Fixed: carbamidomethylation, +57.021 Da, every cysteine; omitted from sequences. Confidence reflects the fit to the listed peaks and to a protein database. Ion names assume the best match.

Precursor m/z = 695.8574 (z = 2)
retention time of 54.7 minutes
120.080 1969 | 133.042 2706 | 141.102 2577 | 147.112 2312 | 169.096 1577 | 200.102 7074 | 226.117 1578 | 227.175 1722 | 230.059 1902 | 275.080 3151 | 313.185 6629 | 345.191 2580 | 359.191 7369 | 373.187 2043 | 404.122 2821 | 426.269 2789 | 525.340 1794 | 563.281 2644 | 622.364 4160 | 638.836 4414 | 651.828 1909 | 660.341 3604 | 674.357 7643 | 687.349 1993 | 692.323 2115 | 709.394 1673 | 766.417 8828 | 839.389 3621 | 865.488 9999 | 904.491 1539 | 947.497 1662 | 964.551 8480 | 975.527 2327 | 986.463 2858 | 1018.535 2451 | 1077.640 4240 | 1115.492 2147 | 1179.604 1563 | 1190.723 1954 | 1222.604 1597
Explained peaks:
147.112: y(1)
947.497: y(8)
1018.535: y(9)
1222.604: y(11)
660.341: y(12)^2+
169.096: b(2)
226.117: b(3)
373.187: b(4)
651.828: y(12)-NH3^2+
141.102: a(2)
345.191: a(4)
687.349: precursor-NH3^2+
120.080: immonium F
Possible peptides:
* APGFAQMLK(carb)EGAK, tentative
* APGFAQMLKEGAK(carb), speculative

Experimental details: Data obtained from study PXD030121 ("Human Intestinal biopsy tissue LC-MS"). Sample source (organism): Homo sapiens. Recorded for this sample: material: colon biopsy tissue; clinical group: severe ulcerative colitis; treatment: none (no infliximab history). Peptides were produced with trypsin as the protease. For these measurements the instrument was Orbitrap Exploris 480 and fragmentation was done by HCD.